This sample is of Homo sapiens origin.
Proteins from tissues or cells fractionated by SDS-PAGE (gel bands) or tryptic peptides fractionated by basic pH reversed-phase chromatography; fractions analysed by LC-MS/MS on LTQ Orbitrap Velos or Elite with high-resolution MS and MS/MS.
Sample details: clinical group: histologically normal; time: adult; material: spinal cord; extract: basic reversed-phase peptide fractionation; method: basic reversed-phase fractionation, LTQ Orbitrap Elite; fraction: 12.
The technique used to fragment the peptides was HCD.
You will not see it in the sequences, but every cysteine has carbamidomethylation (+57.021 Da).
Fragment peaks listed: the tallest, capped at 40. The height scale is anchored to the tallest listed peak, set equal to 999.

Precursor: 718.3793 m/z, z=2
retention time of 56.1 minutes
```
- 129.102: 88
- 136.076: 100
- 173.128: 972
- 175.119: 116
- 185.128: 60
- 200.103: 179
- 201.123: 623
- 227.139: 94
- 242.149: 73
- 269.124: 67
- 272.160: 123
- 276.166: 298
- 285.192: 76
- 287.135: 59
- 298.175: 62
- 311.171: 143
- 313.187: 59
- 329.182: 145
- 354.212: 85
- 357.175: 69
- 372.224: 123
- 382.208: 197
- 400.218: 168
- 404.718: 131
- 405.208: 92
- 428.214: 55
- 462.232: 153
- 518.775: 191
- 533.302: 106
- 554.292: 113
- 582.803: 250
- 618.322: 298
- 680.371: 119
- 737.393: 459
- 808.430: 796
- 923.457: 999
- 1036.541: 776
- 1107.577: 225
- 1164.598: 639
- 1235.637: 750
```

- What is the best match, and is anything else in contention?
  SLAGALN[Deamidated]AGFKETR, probability 0.99

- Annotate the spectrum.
  a2	173.128
y1	175.119
internal LA	185.128
internal AGA	200.103
b2	201.123
internal LAG	242.149
b3	272.160
y2	276.166
b4-18	311.171
internal LAGA	313.187
b4	329.182
internal GALN[Deamidated]	357.175
a5	372.224
b5-18	382.208
b5	400.218
y7^2+	404.718
y3	405.208
y8^2+	462.232
y9^2+	518.775
y4	533.302
y10^2+	554.292
y11^2+	582.803
y12^2+	618.322
y5	680.371
y6	737.393
y7	808.430
y8	923.457
y9	1036.541
y10	1107.577
y11	1164.598
y12	1235.637

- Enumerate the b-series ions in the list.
  b2, b3, b4 and b5.

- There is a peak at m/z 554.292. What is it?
  The peak at m/z 554.292 belongs to y10^2+, i.e. the last 10 residues (ALNAGFKETR), charge 2+.